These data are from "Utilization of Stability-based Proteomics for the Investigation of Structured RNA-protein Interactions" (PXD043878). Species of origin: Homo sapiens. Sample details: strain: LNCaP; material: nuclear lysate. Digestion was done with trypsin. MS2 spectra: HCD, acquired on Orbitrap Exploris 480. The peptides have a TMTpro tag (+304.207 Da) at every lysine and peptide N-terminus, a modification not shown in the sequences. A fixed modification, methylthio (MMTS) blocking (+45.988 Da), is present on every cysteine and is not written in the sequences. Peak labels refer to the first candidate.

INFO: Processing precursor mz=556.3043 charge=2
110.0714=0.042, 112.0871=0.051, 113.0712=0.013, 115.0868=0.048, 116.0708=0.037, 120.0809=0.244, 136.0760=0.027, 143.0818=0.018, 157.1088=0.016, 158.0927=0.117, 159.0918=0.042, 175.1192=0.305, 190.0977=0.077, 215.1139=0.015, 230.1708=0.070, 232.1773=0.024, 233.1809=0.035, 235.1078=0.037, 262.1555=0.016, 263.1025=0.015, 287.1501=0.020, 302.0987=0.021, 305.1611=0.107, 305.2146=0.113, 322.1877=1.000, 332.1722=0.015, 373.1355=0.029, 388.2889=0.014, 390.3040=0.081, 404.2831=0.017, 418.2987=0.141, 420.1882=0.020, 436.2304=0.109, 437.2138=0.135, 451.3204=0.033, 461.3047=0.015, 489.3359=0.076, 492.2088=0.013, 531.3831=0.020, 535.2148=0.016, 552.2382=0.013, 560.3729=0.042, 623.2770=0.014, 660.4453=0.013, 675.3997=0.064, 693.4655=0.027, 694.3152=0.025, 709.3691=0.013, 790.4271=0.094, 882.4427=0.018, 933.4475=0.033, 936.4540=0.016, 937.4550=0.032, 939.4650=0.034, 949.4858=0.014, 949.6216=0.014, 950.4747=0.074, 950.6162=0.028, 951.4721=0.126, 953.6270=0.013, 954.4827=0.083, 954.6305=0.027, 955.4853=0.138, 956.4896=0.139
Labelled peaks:
- y(1), 175.1192
- y(2), 322.1877
- y(3), 437.2138
- y(4), 552.2382
- y(5), 623.2770
- y(6), 694.3152
- b(1), 418.2987
- b(2), 489.3359
- b(3), 560.3729
- b(4), 675.3997
- b(5), 790.4271
- y(1)-H2O, 157.1088
- y(1)-NH3, 158.0927
- y(2)-NH3, 305.1611
- y(3)-NH3, 420.1882
- y(4)-NH3, 535.2148
- a(1), 390.3040
- int. AA-CO, 115.0868
- int. AA, 143.0818
- int. DF-CO, 235.1078
- int. DF, 263.1025
- int. ADD, 302.0987
- int. AADD, 373.1355
- immonium R-NH3, 112.0871
- immonium F, 120.0809
- cleaved tag, 305.2146
Best match: LAADDFR (0.99)
PTMs: only the fixed ones
Theoretical neutral mass: 1110.5994 Da
Cleavages seen: 6 of 6
Order not shown by the fragments: none